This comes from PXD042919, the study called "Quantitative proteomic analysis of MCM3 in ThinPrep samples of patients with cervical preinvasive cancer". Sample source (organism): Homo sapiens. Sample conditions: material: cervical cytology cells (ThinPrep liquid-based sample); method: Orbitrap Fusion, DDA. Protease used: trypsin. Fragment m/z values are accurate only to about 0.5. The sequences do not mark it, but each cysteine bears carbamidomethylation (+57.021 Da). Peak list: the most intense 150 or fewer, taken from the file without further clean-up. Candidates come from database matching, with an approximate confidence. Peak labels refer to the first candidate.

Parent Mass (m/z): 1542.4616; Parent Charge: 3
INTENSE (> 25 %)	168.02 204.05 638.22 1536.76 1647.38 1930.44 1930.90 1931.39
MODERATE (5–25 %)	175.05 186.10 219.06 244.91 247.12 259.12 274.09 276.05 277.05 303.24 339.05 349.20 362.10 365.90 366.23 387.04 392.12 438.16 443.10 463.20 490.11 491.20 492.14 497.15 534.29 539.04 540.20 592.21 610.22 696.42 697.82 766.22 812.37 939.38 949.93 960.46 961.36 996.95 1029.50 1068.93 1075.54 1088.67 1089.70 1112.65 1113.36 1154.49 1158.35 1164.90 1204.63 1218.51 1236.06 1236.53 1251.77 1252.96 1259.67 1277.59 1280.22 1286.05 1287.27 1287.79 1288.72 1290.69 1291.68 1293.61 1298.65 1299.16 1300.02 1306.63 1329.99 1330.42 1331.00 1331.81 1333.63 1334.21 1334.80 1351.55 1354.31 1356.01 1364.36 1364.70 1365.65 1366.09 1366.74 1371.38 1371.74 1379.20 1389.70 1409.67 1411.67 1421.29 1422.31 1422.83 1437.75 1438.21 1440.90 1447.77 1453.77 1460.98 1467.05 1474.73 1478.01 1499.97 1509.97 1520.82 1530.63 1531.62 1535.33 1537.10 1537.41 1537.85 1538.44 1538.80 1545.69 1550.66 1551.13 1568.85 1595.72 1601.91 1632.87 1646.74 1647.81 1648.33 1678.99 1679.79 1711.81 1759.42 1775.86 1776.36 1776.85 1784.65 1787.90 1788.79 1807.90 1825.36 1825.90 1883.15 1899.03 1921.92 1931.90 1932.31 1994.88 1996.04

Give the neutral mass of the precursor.
First m/z − 1.00728, then × 3: 4624.363 Da.

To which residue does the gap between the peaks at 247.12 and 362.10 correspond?
The distance between the peaks is 114.98, which fits the residue mass of aspartate (D), 115.03.

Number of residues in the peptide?
Residue count: 38.

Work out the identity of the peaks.
y1+ (175.05) | a2+ (219.06) | b2+ (247.12) | y2+ (274.09) | b3+ (362.10) | a4+ (463.20) | b4+ (491.20) | b4+ iso1 (492.14) | a5+ (610.22) | b5+ (638.22) | b6+ (766.22) | b16++ (949.93) | y8+ (960.46) | y8+ iso1 (961.36) | b9+ (1075.54) | y9+ (1088.67) | y9+ iso1 (1089.70) | b10+ (1204.63) | y20++ (1236.06) | y10+ (1251.77) | y10+ iso1 (1252.96) | y21++ (1300.02) | b11+ (1333.63) | y22++ (1364.36) | b23++ (1409.67) | y35+++ (1422.31) | y12+ (1437.75) | b24++ (1474.73) | parent-H2O+++ (1536.76) | y27++ (1646.74) | y28++ (1711.81) | y29++ (1776.36) | y15+ (1807.90) | y30++ (1825.36) | b16+ (1899.03) | y32++ (1930.90)

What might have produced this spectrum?
VFDEFKPLVEEPQNLIKQNCELFEQLGEYKFQNALLVR
Certainty: very high, 99%
Close rivals: none

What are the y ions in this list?
y1, y2, y8, y9, y10, y12, y15, y20, y21, y22, y27, y28, y29, y30, y32 and y35.

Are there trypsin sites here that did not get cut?
Uncut after K17 and K30; total 2.

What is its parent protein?
Albumin (ALB, P02768), residues 397 to 434.

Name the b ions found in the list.
b2, b3, b4, b5, b6, b9, b10, b11, b16, b23 and b24.